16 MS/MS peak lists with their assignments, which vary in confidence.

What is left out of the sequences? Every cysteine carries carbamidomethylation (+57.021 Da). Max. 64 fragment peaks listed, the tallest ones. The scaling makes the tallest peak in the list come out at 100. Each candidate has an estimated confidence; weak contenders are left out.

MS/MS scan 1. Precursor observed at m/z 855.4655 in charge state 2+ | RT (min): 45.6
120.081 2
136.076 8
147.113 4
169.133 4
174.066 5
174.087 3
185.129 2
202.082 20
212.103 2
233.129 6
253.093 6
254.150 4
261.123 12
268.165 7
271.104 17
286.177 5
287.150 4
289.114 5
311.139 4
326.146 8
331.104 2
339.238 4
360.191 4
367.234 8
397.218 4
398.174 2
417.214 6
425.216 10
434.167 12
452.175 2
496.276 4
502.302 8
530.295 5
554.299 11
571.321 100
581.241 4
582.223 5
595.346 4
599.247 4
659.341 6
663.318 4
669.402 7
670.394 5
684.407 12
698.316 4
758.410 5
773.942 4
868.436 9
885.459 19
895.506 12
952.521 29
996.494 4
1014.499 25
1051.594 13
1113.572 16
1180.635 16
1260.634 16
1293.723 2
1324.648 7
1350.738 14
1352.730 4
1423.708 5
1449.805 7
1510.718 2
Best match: YPVGIEVGPQ(+0.98)PQGVLR
Estimated probability: 60%
Other contenders: YPVGIEVGPQPQ(+0.98)GVLR (40%)
Peak identities (best match):
m/z 136.076: imm(Y)
m/z 233.129: a2
m/z 254.150: int(PVG)
m/z 261.123: b2
m/z 360.191: b3
m/z 367.234: int(PVGI)
m/z 417.214: b4
m/z 496.276: int(PVGIE)
m/z 502.302: a5
m/z 530.295: b5
m/z 595.346: int(PVGIEV)
m/z 659.341: b6
m/z 669.402: y6
m/z 758.410: b7
m/z 773.942: y15^2
m/z 895.506: y8
m/z 952.521: y9
m/z 1051.594: y10
m/z 1180.635: y11
m/z 1293.723: y12
m/z 1350.738: y13
m/z 1449.805: y14

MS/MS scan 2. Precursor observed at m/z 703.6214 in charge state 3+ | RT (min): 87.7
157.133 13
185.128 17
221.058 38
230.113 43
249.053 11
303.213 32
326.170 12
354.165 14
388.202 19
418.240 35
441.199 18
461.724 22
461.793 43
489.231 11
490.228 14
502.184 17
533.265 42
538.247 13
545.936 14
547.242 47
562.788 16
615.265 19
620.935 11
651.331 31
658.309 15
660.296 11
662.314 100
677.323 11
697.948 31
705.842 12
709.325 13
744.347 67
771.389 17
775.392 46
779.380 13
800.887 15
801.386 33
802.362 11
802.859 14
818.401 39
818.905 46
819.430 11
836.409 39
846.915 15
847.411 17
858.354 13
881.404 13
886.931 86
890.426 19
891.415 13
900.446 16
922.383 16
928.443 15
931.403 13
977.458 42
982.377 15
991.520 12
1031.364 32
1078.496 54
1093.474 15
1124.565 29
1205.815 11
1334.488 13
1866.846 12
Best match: CSQ(+0.98)EDHCLTSDLEDDRK
Estimated probability: 99%
Peak identities:
m/z 303.213: y2
m/z 388.202: y6^2
m/z 418.240: y3
m/z 489.231: y8^2
m/z 533.265: y4
m/z 662.314: y5
m/z 697.948: prec-NH3^3
m/z 775.392: y6
m/z 802.362: y13^2
m/z 802.859: y13^2 iso1
m/z 858.354: y14-NH3^2
m/z 890.426: y7
m/z 922.383: y15-H2O^2
m/z 931.403: y15^2
m/z 977.458: y8
m/z 1031.364: b8
m/z 1078.496: y9
m/z 1334.488: b11

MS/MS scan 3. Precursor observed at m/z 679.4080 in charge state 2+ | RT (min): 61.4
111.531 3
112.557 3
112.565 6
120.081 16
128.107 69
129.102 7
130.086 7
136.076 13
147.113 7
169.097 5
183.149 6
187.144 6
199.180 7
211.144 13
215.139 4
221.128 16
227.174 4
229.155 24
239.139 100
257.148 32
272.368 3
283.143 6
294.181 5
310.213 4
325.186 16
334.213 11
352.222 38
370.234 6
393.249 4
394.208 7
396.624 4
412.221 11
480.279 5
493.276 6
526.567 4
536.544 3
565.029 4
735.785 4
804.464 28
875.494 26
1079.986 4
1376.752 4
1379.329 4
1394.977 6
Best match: (+42.01)-LTLLAPLNSVFK
Estimated probability: 99%
Peak identities:
m/z 120.081: imm(F)
m/z 128.107: a1
m/z 129.102: y1-H2O
m/z 130.086: y1-NH3
m/z 147.113: y1
m/z 169.097: int(AP)
m/z 183.149: int(PL-CO)
m/z 187.144: int(TL-CO)
m/z 199.180: int(LL-CO)
m/z 211.144: int(PL)
m/z 215.139: int(TL)
m/z 227.174: int(LL)
m/z 229.155: a2
m/z 239.139: b2-H2O
m/z 257.148: b2
m/z 294.181: y2
m/z 325.186: int(PLN)
m/z 352.222: b3-H2O
m/z 370.234: b3
m/z 393.249: y3
m/z 412.221: int(PLNS)
m/z 480.279: y4
m/z 804.464: y7
m/z 875.494: y8

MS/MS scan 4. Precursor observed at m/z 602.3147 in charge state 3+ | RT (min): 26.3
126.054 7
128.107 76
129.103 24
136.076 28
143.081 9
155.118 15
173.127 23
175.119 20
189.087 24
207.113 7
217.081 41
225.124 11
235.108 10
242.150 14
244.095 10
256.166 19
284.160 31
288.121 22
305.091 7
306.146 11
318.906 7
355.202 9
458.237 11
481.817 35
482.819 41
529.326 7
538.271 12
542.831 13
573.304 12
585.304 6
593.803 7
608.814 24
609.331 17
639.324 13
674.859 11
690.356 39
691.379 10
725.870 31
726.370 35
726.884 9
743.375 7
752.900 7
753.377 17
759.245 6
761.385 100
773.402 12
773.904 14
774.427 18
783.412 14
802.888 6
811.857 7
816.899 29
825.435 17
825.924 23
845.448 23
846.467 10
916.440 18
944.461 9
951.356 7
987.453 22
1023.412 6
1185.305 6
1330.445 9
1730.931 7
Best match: (+42.01)-LQAAYAGDKADDIQKR
Estimated probability: 90%
Peak identities:
m/z 128.107: a1
m/z 136.076: imm(Y)
m/z 175.119: y1
m/z 244.095: int(AGD)
m/z 256.166: a2
m/z 284.160: b2
m/z 306.146: int(AAY)
m/z 355.202: b3
m/z 573.304: y10^2
m/z 608.814: y11^2
m/z 690.356: y12^2
m/z 725.870: y13^2
m/z 726.370: y13^2 iso1
m/z 761.385: y14^2
m/z 816.899: y15-NH3^2
m/z 845.448: y7

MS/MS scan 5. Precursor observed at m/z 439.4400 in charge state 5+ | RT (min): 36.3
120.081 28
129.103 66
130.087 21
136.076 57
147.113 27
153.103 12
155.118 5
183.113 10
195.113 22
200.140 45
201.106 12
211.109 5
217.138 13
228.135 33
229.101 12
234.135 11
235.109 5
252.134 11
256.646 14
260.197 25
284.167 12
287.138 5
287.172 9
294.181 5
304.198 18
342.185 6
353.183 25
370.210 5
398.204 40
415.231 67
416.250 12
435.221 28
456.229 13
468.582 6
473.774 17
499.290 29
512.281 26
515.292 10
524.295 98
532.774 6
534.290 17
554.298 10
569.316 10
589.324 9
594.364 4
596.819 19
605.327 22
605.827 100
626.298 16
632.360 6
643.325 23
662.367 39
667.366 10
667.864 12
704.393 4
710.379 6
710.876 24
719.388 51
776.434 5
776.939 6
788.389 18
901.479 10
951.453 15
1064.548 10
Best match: KTGQPMINLYTDRETGKLK
Estimated probability: 99%
Peak identities:
m/z 129.103: y1-H2O
m/z 130.087: y1-NH3
m/z 136.076: imm(Y)
m/z 147.113: y1
m/z 200.140: int(IN-CO)
m/z 201.106: int(PM-CO)
m/z 228.135: int(IN)
m/z 229.101: int(PM)
m/z 256.646: b5^2
m/z 260.197: y2
m/z 287.138: int(TGQ)
m/z 287.172: b3
m/z 342.185: int(PMI)
m/z 398.204: b4-NH3
m/z 415.231: b4
m/z 456.229: int(PMIN)
m/z 473.774: y8^2
m/z 512.281: b5
m/z 515.292: y9-H2O^2
m/z 524.295: y9^2
m/z 569.316: int(PMINL)
m/z 596.819: y10-H2O^2
m/z 605.827: y10^2
m/z 626.298: b6-NH3
m/z 643.325: b6
m/z 662.367: y11^2
m/z 710.379: y12-H2O^2
m/z 710.876: y12-NH3^2
m/z 719.388: y12^2

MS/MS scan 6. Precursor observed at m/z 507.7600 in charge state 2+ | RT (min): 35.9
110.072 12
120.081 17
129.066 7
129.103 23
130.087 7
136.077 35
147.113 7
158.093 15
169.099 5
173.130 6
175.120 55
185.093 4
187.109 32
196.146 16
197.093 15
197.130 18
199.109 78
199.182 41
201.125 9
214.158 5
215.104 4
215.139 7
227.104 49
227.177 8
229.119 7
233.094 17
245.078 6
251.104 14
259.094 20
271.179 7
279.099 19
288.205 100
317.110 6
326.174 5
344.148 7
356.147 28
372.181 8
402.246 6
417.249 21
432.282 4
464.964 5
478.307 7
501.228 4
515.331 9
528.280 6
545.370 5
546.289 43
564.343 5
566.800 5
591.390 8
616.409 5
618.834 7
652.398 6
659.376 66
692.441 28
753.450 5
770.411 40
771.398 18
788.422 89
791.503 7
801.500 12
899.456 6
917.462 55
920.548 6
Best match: PEEIEELR
Estimated probability: 99%
Peak identities:
m/z 158.093: y1-NH3
m/z 175.120: y1
m/z 199.109: a2
m/z 227.104: b2
m/z 259.094: int(EE)
m/z 271.179: y2-NH3
m/z 288.205: y2
m/z 356.147: b3
m/z 372.181: int(EEI)
m/z 417.249: y3
m/z 528.280: y4-H2O
m/z 546.289: y4
m/z 659.376: y5
m/z 770.411: y6-H2O
m/z 771.398: y6-NH3
m/z 788.422: y6
m/z 899.456: y7-H2O
m/z 917.462: y7

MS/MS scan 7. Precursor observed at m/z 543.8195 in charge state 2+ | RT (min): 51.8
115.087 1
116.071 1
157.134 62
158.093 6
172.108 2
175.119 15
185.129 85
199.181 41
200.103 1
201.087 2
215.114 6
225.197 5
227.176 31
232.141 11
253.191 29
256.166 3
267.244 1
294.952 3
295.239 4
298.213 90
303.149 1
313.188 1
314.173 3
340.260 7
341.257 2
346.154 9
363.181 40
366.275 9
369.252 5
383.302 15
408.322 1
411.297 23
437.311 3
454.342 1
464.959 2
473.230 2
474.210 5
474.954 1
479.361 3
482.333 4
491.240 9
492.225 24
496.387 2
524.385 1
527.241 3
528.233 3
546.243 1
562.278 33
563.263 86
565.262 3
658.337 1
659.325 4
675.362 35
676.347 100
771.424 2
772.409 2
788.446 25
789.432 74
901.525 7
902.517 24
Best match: ALILLAQ(+0.98)MGR
Estimated probability: 99%
Peak identities:
m/z 157.134: a2
m/z 158.093: y1-NH3
m/z 175.119: y1
m/z 185.129: b2
m/z 199.181: int(LI-CO)
m/z 201.087: int(AQ(+0.98))
m/z 215.114: y2-NH3
m/z 227.176: int(LI)
m/z 232.141: y2
m/z 298.213: b3
m/z 314.173: int(LAQ(+0.98))
m/z 340.260: int(LIL)
m/z 346.154: y3-NH3
m/z 363.181: y3
m/z 383.302: a4
m/z 411.297: b4
m/z 474.210: y4-H2O
m/z 492.225: y4
m/z 496.387: a5
m/z 524.385: b5
m/z 563.263: y5
m/z 659.325: y6-NH3
m/z 676.347: y6
m/z 772.409: y7-NH3
m/z 789.432: y7
m/z 902.517: y8

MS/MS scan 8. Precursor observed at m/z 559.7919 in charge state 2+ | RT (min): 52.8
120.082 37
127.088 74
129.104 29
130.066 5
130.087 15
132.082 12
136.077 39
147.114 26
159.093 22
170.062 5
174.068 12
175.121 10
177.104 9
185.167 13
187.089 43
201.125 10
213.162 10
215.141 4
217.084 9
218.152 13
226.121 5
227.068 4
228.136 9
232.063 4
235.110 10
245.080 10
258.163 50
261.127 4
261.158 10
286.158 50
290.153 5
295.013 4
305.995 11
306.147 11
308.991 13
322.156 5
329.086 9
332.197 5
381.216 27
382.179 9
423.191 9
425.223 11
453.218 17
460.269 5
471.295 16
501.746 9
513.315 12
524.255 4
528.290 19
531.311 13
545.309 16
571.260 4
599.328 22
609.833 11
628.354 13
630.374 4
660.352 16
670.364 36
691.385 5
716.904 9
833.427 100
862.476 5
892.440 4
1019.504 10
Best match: VWYAAFYAK
Estimated probability: 99%
Peak identities:
m/z 120.082: imm(F)
m/z 129.104: y1-H2O
m/z 130.087: y1-NH3
m/z 136.077: imm(Y)
m/z 147.114: y1
m/z 159.093: imm(W)
m/z 201.125: y2-NH3
m/z 218.152: y2
m/z 235.110: int(YA)
m/z 258.163: a2
m/z 286.158: b2
m/z 290.153: int(AAF)
m/z 306.147: int(YAA)
m/z 381.216: y3
m/z 382.179: int(AFY)
m/z 453.218: int(YAAF)
m/z 501.746: y8-NH3^2
m/z 528.290: y4
m/z 599.328: y5
m/z 670.364: y6
m/z 833.427: y7
m/z 1019.504: y8

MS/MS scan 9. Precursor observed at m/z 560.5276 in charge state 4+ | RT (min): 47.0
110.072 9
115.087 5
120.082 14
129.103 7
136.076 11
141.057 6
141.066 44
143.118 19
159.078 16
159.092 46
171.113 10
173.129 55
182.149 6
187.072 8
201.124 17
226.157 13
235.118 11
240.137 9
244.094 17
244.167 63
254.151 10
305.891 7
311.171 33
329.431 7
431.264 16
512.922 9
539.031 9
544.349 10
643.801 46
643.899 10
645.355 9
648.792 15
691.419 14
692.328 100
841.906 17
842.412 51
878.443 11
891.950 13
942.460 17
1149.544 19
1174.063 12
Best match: ADGLTVLWPHHQDFQSYPK
Estimated probability: 90%
Peak identities:
m/z 110.072: imm(H)
m/z 120.082: imm(F)
m/z 129.103: y1-H2O
m/z 136.076: imm(Y)
m/z 143.118: int(GL-CO)
m/z 159.078: a2
m/z 159.092: imm(W)
m/z 171.113: int(GL)
m/z 173.129: int(TV-CO)
m/z 187.072: b2
m/z 201.124: int(TV)
m/z 226.157: y2-H2O
m/z 235.118: int(PH)
m/z 244.094: b3
m/z 244.167: y2
m/z 643.801: y10^2
m/z 692.328: y11^2
m/z 841.906: y13^2
m/z 1149.544: y9

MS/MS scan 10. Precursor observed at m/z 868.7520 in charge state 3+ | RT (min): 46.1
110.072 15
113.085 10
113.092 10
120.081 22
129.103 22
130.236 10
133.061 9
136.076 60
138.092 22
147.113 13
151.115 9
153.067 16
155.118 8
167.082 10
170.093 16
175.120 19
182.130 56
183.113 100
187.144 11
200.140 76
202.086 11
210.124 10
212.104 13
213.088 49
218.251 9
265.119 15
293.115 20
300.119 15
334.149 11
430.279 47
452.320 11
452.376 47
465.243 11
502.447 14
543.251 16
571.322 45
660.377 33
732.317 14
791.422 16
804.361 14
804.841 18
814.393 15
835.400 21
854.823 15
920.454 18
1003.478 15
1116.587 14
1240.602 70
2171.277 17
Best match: YEIHRDPTLDPSLM(+15.99)EMTEAALR
Estimated probability: 90%
Peak identities:
m/z 110.072: imm(H)
m/z 136.076: imm(Y)
m/z 175.120: y1
m/z 265.119: a2
m/z 293.115: b2
m/z 300.119: int(DPS)
m/z 430.279: y4
m/z 660.377: y6
m/z 814.393: b6
m/z 920.454: y8
m/z 1240.602: b10

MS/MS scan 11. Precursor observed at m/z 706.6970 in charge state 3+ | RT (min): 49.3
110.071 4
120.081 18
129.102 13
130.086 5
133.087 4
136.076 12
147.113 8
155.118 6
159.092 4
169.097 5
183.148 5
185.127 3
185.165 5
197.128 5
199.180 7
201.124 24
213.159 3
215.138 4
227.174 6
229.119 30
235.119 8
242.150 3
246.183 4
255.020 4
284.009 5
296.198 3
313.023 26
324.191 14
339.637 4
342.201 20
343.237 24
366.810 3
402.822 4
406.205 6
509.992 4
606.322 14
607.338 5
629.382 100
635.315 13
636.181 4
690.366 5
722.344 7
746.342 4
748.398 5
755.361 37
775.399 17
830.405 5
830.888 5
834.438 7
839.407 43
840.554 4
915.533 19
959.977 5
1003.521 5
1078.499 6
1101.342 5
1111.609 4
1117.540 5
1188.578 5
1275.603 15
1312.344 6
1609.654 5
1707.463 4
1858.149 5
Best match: EVLVPAPHSAFSFTGAAASMK
Estimated probability: 90%
Peak identities:
m/z 110.071: imm(H)
m/z 120.081: imm(F)
m/z 129.102: y1-H2O
m/z 130.086: y1-NH3
m/z 147.113: y1
m/z 201.124: a2
m/z 229.119: b2
m/z 324.191: b3-H2O
m/z 342.201: b3
m/z 635.315: y7
m/z 755.361: y15^2
m/z 830.405: y17-H2O^2
m/z 830.888: y17-NH3^2
m/z 839.407: y17^2
m/z 1117.540: y11
m/z 1188.578: y12
m/z 1275.603: y13

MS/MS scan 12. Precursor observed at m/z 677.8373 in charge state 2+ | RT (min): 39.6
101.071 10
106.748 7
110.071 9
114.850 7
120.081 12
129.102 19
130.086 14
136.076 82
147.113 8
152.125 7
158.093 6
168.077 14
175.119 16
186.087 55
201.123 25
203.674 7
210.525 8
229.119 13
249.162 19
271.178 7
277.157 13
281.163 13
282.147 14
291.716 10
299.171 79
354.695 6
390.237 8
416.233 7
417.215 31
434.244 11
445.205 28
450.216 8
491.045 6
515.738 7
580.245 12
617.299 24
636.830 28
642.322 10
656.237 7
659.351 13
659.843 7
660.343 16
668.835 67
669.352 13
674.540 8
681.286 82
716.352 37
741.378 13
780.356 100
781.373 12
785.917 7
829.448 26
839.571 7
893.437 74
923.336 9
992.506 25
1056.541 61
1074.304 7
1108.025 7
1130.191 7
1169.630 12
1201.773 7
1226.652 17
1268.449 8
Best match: QGLYLVTEM(+15.99)ER
Estimated probability: 99%
Peak identities:
m/z 101.071: a1
m/z 136.076: imm(Y)
m/z 158.093: a2
m/z 168.077: b2-H2O
m/z 175.119: y1
m/z 186.087: b2
m/z 201.123: int(VT)
m/z 249.162: int(LY-CO)
m/z 271.178: a3
m/z 277.157: int(LY)
m/z 281.163: b3-H2O
m/z 282.147: b3-NH3
m/z 299.171: b3
m/z 390.237: int(LYL)
m/z 445.205: b4-NH3
m/z 580.245: y4
m/z 668.835: prec-H2O^2
m/z 681.286: y5
m/z 716.352: y6-CH4SO
m/z 780.356: y6
m/z 893.437: y7
m/z 992.506: y8-CH4SO

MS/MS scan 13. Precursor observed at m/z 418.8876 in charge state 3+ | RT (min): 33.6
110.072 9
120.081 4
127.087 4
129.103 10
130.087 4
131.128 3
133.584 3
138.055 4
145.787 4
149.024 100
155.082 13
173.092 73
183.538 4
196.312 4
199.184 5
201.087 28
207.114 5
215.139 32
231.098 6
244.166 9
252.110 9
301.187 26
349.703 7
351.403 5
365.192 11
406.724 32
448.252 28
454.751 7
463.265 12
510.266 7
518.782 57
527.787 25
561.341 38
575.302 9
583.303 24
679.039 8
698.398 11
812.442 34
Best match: AQ(+0.98)EINHLFGPK
Estimated probability: 99%
Peak identities:
m/z 110.072: imm(H)
m/z 120.081: imm(F)
m/z 127.087: int(GP-CO)
m/z 129.103: y1-H2O
m/z 130.087: y1-NH3
m/z 155.082: int(GP)
m/z 173.092: a2
m/z 201.087: b2
m/z 244.166: y2
m/z 252.110: int(NH)
m/z 301.187: y3
m/z 349.703: y6^2
m/z 365.192: int(INH)
m/z 406.724: y7^2
m/z 448.252: y4
m/z 454.751: y8-NH3^2
m/z 463.265: y8^2
m/z 518.782: y9-H2O^2
m/z 527.787: y9^2
m/z 561.341: y5
m/z 583.303: y10-H2O^2
m/z 698.398: y6
m/z 812.442: y7

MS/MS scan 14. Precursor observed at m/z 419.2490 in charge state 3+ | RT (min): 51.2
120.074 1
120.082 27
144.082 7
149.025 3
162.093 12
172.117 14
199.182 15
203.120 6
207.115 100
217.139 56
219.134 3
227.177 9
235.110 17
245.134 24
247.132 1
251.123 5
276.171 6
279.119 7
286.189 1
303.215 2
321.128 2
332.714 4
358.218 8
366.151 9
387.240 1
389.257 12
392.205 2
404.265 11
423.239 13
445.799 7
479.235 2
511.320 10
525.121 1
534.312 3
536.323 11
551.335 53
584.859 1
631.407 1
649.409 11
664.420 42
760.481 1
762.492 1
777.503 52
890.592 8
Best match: SFMILIFTRK
Estimated probability: 99%
Peak identities:
m/z 120.082: imm(F)
m/z 199.182: int(IL-CO)
m/z 207.115: a2
m/z 217.139: int(MI-CO)
m/z 227.177: int(IL)
m/z 235.110: b2
m/z 245.134: int(MI)
m/z 251.123: int(FM-CO)
m/z 276.171: y4^2
m/z 279.119: int(FM)
m/z 286.189: y2-NH3
m/z 303.215: y2
m/z 332.714: y5^2
m/z 358.218: int(MIL)
m/z 366.151: b3
m/z 387.240: y3-NH3
m/z 389.257: y6^2
m/z 392.205: int(FMI)
m/z 404.265: y3
m/z 445.799: y7^2
m/z 479.235: b4
m/z 511.320: y8^2
m/z 534.312: y4-NH3
m/z 551.335: y4
m/z 584.859: y9^2
m/z 664.420: y5
m/z 760.481: y6-NH3
m/z 777.503: y6
m/z 890.592: y7

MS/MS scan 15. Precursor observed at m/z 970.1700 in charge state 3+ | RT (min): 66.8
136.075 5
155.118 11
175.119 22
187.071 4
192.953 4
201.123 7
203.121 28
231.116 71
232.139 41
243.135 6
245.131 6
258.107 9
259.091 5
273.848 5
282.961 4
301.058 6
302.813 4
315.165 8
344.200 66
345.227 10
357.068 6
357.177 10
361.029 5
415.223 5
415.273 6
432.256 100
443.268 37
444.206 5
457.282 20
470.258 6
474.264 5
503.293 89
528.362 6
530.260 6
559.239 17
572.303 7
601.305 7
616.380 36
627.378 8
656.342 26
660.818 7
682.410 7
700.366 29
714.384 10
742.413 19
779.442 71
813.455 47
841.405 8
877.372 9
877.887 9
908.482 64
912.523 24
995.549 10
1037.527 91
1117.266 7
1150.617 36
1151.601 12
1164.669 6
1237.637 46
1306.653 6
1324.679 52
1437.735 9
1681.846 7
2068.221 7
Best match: VMLVIDAAVTNVEDLSSLEEYLASLGR at M+1
Estimated probability: 60%
Other contenders: VMLVIDAAVTN(+0.98)VEDLSSLEEYLASLGR (30%)
Peak identities (best match):
m/z 136.075: imm(Y)
m/z 175.119: y1
m/z 187.071: int(DA)
m/z 201.123: int(VT)
m/z 203.121: a2
m/z 231.116: b2
m/z 232.139: y2
m/z 243.135: int(LE)
m/z 245.131: int(ML)
m/z 258.107: int(DAA)
m/z 259.091: int(EE)
m/z 315.165: int(VTN)
m/z 344.200: b3
m/z 345.227: y3
m/z 357.177: int(DAAV)
m/z 415.273: a4
m/z 432.256: y4
m/z 443.268: b4
m/z 444.206: int(TNVE)
m/z 457.282: int(MLVI)
m/z 503.293: y5
m/z 616.380: y6
m/z 742.413: b7
m/z 779.442: y7
m/z 813.455: b8
m/z 908.482: y8
m/z 912.523: b9
m/z 995.549: b10-H2O
m/z 1037.527: y9
m/z 1150.617: y10
m/z 1237.637: y11
m/z 1306.653: y12-H2O
m/z 1324.679: y12
m/z 1681.846: y15

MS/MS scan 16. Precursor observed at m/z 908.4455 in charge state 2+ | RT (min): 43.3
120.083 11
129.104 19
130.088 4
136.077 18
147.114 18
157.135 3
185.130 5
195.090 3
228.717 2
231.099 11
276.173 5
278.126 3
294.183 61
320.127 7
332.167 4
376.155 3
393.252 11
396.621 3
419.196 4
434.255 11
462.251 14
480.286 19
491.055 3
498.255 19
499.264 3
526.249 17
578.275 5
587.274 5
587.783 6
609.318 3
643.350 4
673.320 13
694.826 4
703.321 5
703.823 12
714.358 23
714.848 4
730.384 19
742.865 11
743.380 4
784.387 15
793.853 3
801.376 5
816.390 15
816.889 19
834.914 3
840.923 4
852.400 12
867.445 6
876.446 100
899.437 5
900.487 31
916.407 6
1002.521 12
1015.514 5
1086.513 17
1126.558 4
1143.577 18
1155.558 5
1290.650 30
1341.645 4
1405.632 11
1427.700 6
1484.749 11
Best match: ALM(+15.99)GHFQDGLSYSVFK
Estimated probability: 99%
Peak identities:
m/z 120.083: imm(F)
m/z 129.104: y1-H2O
m/z 130.088: y1-NH3
m/z 136.077: imm(Y)
m/z 147.114: y1
m/z 157.135: a2
m/z 185.130: b2
m/z 195.090: int(GH)
m/z 276.173: y2-H2O
m/z 294.183: y2
m/z 332.167: b3
m/z 393.252: y3
m/z 462.251: b5-CH4SO
m/z 480.286: y4
m/z 498.255: a5
m/z 499.264: y9-H2O^2
m/z 526.249: b5
m/z 578.275: b11-H2O^2
m/z 587.274: b11^2
m/z 609.318: b6-CH4SO
m/z 643.350: y5
m/z 673.320: b6
m/z 703.321: b13-H2O^2
m/z 714.358: y12^2
m/z 730.384: y6
m/z 742.865: y13^2
m/z 784.387: y14-CH4SO^2
m/z 801.376: b7
m/z 816.390: y14^2
m/z 816.889: y14^2 iso1
m/z 876.446: prec-CH4SO^2
m/z 899.437: prec-H2O^2
m/z 900.487: y8
m/z 916.407: b8
m/z 1015.514: y9
m/z 1086.513: b10
m/z 1126.558: y10-NH3
m/z 1143.577: y10
m/z 1290.650: y11
m/z 1405.632: b13-H2O
m/z 1427.700: y12

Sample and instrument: The sample was sourced from Homo sapiens. Cleavage enzyme: trypsin. For these spectra the fragmentation method was HCD.